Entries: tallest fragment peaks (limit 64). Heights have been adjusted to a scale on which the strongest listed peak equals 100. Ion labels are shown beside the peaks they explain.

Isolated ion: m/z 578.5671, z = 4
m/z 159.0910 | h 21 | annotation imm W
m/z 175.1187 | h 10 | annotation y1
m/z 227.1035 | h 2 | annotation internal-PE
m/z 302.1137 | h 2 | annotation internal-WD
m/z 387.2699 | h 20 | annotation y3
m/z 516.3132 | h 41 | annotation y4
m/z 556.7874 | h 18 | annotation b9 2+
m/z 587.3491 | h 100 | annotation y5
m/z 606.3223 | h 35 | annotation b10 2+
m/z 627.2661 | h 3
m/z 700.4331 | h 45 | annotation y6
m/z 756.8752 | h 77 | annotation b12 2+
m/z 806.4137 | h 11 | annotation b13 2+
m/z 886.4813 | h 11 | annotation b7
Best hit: KMVERELPEVWDVLAEVIR (0.99)
Elemental formula: C104H171N27O30S
Monoisotopic mass: 2310.2406 Da
Mass error: -0.6 ppm
Explained intensity: 99%
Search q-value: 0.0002
Protein match: DNA-directed RNA polymerase subunit beta' (rpoC, Q88QP1)
Location: 399-417
Observed mass: 2310.239 Da
Residues the ladder does not order: K1-L7, P8-E9, W11-D12, V17-I18

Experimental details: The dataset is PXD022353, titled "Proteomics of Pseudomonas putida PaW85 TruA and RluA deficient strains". Sample from Pseudomonas putida KT2440. The sample: strain: PaW85 (KT2440 isogenic); material: whole cells; genotype: truA deletion; medium: M9 glucose + casamino acids; time: mid-log phase. Digested with trypsin. Acquired on LTQ Orbitrap XL.